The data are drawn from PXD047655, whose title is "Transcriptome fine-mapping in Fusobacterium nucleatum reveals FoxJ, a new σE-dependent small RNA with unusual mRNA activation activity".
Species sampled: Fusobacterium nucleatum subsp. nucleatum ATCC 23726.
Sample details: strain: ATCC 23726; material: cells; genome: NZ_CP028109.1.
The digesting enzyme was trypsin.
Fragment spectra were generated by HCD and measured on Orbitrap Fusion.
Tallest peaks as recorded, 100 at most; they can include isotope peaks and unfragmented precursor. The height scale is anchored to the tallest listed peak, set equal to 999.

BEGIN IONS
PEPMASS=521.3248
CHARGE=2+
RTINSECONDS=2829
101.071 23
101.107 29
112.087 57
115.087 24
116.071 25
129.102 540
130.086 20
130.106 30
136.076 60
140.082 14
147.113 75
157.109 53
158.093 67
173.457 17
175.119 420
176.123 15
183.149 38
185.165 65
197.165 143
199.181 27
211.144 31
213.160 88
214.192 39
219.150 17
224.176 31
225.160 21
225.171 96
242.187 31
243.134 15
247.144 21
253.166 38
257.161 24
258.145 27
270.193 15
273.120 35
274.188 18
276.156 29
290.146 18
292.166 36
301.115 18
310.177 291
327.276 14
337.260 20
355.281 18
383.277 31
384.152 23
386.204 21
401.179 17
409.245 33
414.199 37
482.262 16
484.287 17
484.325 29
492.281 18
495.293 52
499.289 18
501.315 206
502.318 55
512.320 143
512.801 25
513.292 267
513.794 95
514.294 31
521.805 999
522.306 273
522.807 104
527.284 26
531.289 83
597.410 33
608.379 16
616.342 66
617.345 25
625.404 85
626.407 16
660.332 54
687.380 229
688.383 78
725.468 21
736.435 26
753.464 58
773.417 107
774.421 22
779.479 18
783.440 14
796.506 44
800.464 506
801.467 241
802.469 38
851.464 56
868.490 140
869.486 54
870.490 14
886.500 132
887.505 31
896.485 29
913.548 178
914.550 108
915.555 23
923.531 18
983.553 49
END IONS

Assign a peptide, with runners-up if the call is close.
* KIIADNIVR: near certain, 99%

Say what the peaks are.
800.46 [y7], 175.12 [y1], 801.47 [y7 M+1], 687.38 [y6], 501.32 [y4], 913.55 [y8], 512.32 [p-H2O++], 914.55 [y8 M+1], 688.38 [y6 M+1], 158.09 [y1-NH3], 616.34 [y5], 112.09 [imm(R-NH3)], 502.32 [y4 M+1], 157.11 [y1-H2O], 214.19 [a2], 802.47 [y7 M+2], 414.20 [internal IADN], 242.19 [b2], 224.18 [b2-H2O], 101.11 [a1], 617.35 [y5 M+1], 257.16 [y2-NH3], 915.56 [y8 M+2], 225.16 [b2-NH3], 337.26 [b3-H2O], 301.12 [internal ADN], 274.19 [y2], 484.29 [y4-NH3], 176.12 [y1 M+1], 783.44 [y7-NH3], 327.28 [a3]
Probably co-isolated: RLIELQDR, 2+, precursor 521.80. Ions: 270.19 [b2], 290.15 [y2], 383.28 [b3], 531.29 [y4], 625.40 [b5], 660.33 [y5], 753.46 [b6], 773.42 [y6], 868.49 [b7], 886.50 [y7]